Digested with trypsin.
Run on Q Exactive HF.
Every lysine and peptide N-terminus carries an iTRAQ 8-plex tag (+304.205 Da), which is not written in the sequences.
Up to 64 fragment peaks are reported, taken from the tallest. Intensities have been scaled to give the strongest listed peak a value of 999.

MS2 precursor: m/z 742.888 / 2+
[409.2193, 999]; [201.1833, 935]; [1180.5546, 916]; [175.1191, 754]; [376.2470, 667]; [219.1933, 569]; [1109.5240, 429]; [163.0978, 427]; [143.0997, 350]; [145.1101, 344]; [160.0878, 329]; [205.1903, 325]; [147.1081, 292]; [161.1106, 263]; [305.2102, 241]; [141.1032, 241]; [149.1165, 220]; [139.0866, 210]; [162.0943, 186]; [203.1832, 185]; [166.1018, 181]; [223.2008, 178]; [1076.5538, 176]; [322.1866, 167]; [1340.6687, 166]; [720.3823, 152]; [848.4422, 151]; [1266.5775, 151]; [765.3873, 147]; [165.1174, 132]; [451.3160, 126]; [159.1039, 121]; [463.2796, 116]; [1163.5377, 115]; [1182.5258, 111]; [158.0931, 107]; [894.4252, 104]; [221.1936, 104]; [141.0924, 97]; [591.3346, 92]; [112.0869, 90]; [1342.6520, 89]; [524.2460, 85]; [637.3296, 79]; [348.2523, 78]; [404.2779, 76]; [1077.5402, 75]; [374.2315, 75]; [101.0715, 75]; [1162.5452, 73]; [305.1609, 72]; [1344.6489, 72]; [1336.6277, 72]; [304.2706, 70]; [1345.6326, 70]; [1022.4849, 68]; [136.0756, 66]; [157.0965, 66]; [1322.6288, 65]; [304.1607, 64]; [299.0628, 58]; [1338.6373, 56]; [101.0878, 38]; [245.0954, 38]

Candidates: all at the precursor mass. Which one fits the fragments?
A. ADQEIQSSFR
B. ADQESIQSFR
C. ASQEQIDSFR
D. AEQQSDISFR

Final answer: C, ASQEQIDSFR. Matched b and y ions per candidate: 6 for A, 6 for B, 15 for C and 8 for D.

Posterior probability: 0.99
Peak labels: imm(Q) (101.0715), imm(R-NH3) (112.0869), y1-NH3 (158.0931), y1 (175.1191), y2-NH3 (305.1609), cleaved tag (305.2102), y2 (322.1866), a1 (348.2523), b1 (376.2470), y3 (409.2193), b2 (463.2796), y4 (524.2460), b3 (591.3346), y5 (637.3296), b4 (720.3823), y6 (765.3873), b5 (848.4422), y7 (894.4252), y8 (1022.4849), b7 (1076.5538), y9 (1109.5240)